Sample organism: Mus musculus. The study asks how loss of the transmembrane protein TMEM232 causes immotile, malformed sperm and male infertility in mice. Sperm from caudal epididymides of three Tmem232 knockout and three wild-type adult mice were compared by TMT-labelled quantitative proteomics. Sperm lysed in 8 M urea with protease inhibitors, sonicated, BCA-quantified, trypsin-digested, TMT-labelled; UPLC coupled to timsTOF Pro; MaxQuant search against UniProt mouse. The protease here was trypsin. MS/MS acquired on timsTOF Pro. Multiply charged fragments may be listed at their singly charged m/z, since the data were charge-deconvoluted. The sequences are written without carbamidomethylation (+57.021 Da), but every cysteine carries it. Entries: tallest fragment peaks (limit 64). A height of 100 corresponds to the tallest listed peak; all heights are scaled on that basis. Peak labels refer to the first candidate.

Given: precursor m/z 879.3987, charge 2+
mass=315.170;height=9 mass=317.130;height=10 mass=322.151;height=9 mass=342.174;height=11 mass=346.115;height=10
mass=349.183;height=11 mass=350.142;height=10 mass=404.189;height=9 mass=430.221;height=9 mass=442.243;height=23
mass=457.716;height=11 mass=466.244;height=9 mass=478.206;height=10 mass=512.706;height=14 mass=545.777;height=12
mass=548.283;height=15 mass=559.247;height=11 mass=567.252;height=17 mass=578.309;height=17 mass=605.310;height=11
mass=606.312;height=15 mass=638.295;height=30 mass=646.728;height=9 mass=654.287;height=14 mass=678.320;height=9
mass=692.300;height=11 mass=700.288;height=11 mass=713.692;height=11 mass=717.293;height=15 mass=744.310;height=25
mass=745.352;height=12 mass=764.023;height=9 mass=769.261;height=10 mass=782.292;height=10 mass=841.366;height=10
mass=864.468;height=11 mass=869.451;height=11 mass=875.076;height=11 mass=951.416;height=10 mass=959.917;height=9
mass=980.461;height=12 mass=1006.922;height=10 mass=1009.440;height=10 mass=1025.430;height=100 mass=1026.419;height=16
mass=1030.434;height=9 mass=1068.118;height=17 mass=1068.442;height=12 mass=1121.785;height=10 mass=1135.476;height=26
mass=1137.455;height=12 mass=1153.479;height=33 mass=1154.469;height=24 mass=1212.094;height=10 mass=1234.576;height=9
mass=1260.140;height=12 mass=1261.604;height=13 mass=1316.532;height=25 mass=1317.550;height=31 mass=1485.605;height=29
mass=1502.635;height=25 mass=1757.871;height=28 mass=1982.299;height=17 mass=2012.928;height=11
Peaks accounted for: 567.25 is y4, 638.30 is y5 +A, 1025.43 is y9, 1153.48 is y10 +Q, 1316.53 is y11 +Y, 1502.64 is y12 +W, 442.24 is b4, 605.31 is b5 +Y, 1135.48 is y10-H2O, 1485.61 is y12-NH3, 478.21 is int WYQ
Top hit: GVVWYQGESNADYNR
Reliability: probable
Formula: C77H108N22O26 | Mass error: +1.3 ppm | Matched intensity: 33% | Cleavages seen: 6 of 14 | From protein: Sialate O-acetylesterase (Siae, P70665) | Organism: Mus musculus | Observed mass: 1756.783 Da